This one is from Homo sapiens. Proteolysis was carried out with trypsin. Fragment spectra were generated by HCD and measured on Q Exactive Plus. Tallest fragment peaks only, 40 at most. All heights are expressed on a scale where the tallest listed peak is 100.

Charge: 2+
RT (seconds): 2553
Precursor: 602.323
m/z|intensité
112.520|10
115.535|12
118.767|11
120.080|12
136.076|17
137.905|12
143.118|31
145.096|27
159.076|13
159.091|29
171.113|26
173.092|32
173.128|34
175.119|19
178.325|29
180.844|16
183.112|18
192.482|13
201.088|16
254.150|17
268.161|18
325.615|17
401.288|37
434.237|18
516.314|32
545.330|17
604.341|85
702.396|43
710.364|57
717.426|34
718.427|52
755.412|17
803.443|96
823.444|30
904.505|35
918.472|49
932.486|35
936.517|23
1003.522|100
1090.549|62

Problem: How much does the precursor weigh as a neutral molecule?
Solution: Result 1202.631 Da; calc: (m/z − 1.00728) × 2.

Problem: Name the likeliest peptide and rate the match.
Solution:
- LSAETWDLLR, 99%

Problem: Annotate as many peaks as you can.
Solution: internal SA = 159.076, imm. W = 159.091, internal AE-CO = 173.092, a2 = 173.128, y1 = 175.119, b2-H2O = 183.112, internal AE = 201.088, b3-H2O = 254.150, y3 = 401.288, y4 = 516.314, y5 = 702.396, y6 = 803.443, y7 = 932.486, y8 = 1003.522, y9 = 1090.549

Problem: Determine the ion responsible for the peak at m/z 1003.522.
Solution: m/z 1003.522 is y8: the last 8 residues (AETWDLLR), charge 1+.

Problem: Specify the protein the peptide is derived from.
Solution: G-protein-signaling modulator 1 (GPSM1, Q86YR5), residues 412 to 421.

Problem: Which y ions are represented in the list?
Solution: y1, y3, y4, y5, y6, y7, y8 and y9.

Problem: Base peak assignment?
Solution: Peak at m/z 1003.522, assigned y8: the last 8 residues (AETWDLLR), charge 1+.